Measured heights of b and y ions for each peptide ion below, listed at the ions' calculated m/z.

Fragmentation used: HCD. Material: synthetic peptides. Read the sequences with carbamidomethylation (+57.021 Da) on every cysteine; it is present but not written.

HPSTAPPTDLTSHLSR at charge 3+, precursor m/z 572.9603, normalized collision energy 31
175.119 = 50 (y1)
235.119 = 440 (b2)
256.651 = 70 (y4++)
262.151 = 70 (y2)
296.148 = 100 (b6++)
300.167 = 80 (y5++)
344.674 = 10 (b7++)
350.690 = 80 (y6++)
375.235 = 100 (y3)
395.198 = 20 (b8++)
407.233 = 80 (y7++)
464.746 = 20 (y8++)
494.236 = 390 (b5)
512.294 = 170 (y4)
563.796 = 120 (y10++)
591.289 = 50 (b6)
599.326 = 350 (y5)
612.323 = 999 (y11++)
647.841 = 40 (y12++)
698.365 = 20 (y13++)
700.374 = 380 (y6)
741.881 = 40 (y14++)
789.389 = 20 (b8)
790.407 = 50 (y15++)
813.458 = 130 (y7)
904.416 = 180 (b9)
928.485 = 180 (y8)
1029.532 = 120 (y9)
1126.585 = 180 (y10)
1223.638 = 150 (y11)

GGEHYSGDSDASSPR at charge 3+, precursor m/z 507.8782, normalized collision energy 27
115.050 = 10 (b2)
175.119 = 30 (y1)
180.106 = 10 (y3++)
223.622 = 20 (y4++)
259.140 = 30 (y5++)
272.172 = 130 (y2)
316.654 = 10 (y6++)
344.638 = 10 (b7++)
359.204 = 360 (y3)
381.152 = 50 (b4)
402.151 = 130 (b8++)
445.667 = 120 (b9++)
446.236 = 999 (y4)
503.181 = 230 (b10++)
517.273 = 559 (y5)
538.699 = 50 (b11++)
544.215 = 70 (b5)
631.247 = 100 (b6)
632.300 = 210 (y6)
688.269 = 70 (b7)
719.332 = 50 (y7)
803.295 = 280 (b8)
890.328 = 110 (b9)
1005.354 = 300 (b10)
1076.392 = 30 (b11)

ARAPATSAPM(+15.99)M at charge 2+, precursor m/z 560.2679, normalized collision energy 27
150.058 = 30 (y1)
297.094 = 60 (y2)
299.183 = 10 (b3)
363.698 = 40 (b8++)
394.146 = 749 (y3)
412.225 = 80 (b9++)
465.184 = 40 (y4)
467.272 = 30 (b5)
485.742 = 40 (b10++)
552.216 = 10 (y5)
568.320 = 50 (b6)
655.352 = 80 (b7)
726.389 = 999 (b8)
970.477 = 60 (b10)

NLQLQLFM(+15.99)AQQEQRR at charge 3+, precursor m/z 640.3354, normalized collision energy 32
175.119 = 143 (y1)
228.134 = 454 (b2)
230.143 = 13 (y3++)
356.193 = 493 (b3)
458.241 = 65 (y7++)
459.279 = 65 (y3)
469.277 = 65 (b4)
531.759 = 91 (y8++)
605.293 = 298 (y9++)
661.835 = 389 (y10++)
716.380 = 26 (y5)
725.865 = 688 (y11++)
782.407 = 999 (y12++)
846.436 = 947 (y13++)
902.978 = 39 (y14++)

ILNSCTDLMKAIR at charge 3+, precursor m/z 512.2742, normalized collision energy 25
175.119 = 20 (y1)
227.175 = 130 (b2)
341.218 = 20 (b3)
359.240 = 20 (y3)
474.271 = 20 (y8++)
487.335 = 10 (y4)
554.286 = 60 (y9++)
597.802 = 170 (y10++)
618.376 = 20 (y5)
654.824 = 999 (y11++)
711.366 = 280 (y12++)
947.534 = 20 (y8)
1107.565 = 10 (y9)

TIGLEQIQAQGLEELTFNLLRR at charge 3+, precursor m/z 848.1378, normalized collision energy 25
175.119 = 30 (y1)
215.139 = 190 (b2)
272.160 = 250 (b3)
385.245 = 80 (b4)
514.287 = 50 (b5)
581.341 = 10 (y9++)
642.346 = 60 (b6)
645.862 = 10 (y10++)
730.915 = 160 (y12++)
755.430 = 50 (b7)
794.944 = 160 (y13++)
830.462 = 460 (y14++)
894.492 = 959 (y15++)
951.034 = 599 (y16++)
1015.063 = 589 (y17++)
1079.584 = 669 (y18++)
1136.126 = 100 (y19++)
1164.637 = 999 (y20++)

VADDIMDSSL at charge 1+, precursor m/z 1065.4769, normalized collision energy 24
286.140 = 40 (b3)
306.166 = 50 (y3)
401.167 = 410 (b4)
421.193 = 50 (y4)
514.251 = 939 (b5)
552.233 = 639 (y5)
645.291 = 749 (b6)
665.317 = 180 (y6)
760.318 = 999 (b7)
780.344 = 50 (y7)
847.350 = 839 (b8)
895.371 = 70 (y8)
934.382 = 659 (b9)
966.408 = 30 (y9)

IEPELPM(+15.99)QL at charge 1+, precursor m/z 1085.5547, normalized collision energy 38
132.102 = 20 (y1)
243.134 = 579 (b2)
260.160 = 280 (y2)
340.187 = 679 (b3)
407.196 = 440 (y3)
469.229 = 80 (b4)
504.249 = 999 (y4)
582.313 = 20 (b5)
617.333 = 80 (y5)
843.428 = 20 (y7)

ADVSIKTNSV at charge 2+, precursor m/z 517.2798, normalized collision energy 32
118.086 = 190 (y1)
187.071 = 440 (b2)
205.118 = 200 (y2)
286.140 = 170 (b3)
319.161 = 20 (y3)
373.172 = 140 (b4)
420.209 = 70 (y4)
481.761 = 60 (y9++)
548.304 = 619 (y5)
661.388 = 420 (y6)
715.398 = 90 (b7)
748.420 = 999 (y7)
829.441 = 90 (b8)
847.488 = 210 (y8)
916.473 = 60 (b9)
962.515 = 60 (y9)

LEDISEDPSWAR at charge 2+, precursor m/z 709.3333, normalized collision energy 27
175.119 = 50 (y1)
243.134 = 430 (b2)
246.156 = 70 (y2)
358.161 = 929 (b3)
432.235 = 30 (y3)
471.245 = 110 (b4)
519.267 = 20 (y4)
558.277 = 50 (b5)
616.320 = 889 (y5)
652.791 = 10 (y11++)
687.320 = 20 (b6)
731.347 = 260 (y6)
802.346 = 50 (b7)
860.390 = 240 (y7)
947.422 = 999 (y8)
1060.506 = 170 (y9)
1175.533 = 440 (y10)
1304.575 = 40 (y11)

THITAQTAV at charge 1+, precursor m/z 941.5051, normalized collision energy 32
239.114 = 999 (b2)
352.198 = 809 (b3)
418.230 = 20 (y4)
453.246 = 280 (b4)
524.283 = 250 (b5)
590.314 = 10 (y6)
652.341 = 280 (b6)
703.398 = 10 (y7)
753.389 = 150 (b7)
824.426 = 100 (b8)
840.457 = 20 (y8)